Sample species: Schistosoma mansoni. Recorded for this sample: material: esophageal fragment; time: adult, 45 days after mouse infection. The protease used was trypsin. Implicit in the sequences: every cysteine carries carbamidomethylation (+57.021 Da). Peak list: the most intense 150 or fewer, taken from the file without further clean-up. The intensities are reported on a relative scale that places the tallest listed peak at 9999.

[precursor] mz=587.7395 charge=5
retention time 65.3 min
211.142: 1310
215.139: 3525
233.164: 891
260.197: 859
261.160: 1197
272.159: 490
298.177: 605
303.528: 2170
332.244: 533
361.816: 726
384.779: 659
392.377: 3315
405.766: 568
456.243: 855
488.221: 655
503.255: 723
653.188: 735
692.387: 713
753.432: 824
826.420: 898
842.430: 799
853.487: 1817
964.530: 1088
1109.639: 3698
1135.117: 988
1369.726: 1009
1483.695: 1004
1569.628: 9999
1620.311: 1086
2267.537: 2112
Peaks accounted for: 260.197 -> y2, 853.487 -> y7, 1109.639 -> y9, 753.432 -> y13^2+, 215.139 -> b2, 272.159 -> b3, 964.530 -> y8-17, 456.243 -> b8-17^2+, 298.177 -> int LSP
Best hit: TIGQVCRIQFLLSPLVKQHNQLTIK (highly likely, 90%)
Mods: only the fixed ones; Chemical formula: C132H224N38O35S; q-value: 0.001; Source protein: Uncharacterized protein (c15790_g1_i1, A0A146MG53); Location: 106-130; Taxon: Schistosoma mansoni